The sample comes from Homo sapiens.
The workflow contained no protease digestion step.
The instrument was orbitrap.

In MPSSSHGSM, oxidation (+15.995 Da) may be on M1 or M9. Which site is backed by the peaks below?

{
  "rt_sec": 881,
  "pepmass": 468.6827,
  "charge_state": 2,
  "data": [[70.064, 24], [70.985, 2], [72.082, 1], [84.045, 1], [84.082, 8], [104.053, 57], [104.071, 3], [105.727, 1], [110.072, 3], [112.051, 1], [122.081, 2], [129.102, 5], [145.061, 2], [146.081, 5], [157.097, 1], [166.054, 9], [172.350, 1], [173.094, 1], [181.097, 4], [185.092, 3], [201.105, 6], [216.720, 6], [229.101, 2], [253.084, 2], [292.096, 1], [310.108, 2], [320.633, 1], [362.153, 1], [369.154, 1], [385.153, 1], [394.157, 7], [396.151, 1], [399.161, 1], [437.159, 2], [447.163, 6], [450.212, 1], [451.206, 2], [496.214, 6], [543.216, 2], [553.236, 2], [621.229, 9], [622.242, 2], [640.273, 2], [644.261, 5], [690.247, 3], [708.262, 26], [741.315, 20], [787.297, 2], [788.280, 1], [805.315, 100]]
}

Agreement with y1 at 166.054, y7 at 708.262 and y8 at 805.315 is found for M9 but not for M1. The peptide is MPSSSHGSM[+15.9949], with the modification on M9.

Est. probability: 0.99
Fragment matches:
70.064 imm(P)
104.053 imm(M)
110.072 imm(H)
145.061 internal GS
157.097 internal PS-CO
166.054 y1
185.092 internal PS
201.105 a2
229.101 b2
253.084 y2
292.096 y3-H2O
310.108 y3
369.154 internal SSHG
385.153 b4-H2O
394.157 y8-H2O²⁺
399.161 internal SSSH
447.163 y4
496.214 internal PSSSH
553.236 internal PSSSHG
621.229 y6
644.261 y7-CH4SO
690.247 y7-H2O
708.262 y7
741.315 y8-CH4SO
787.297 y8-H2O
805.315 y8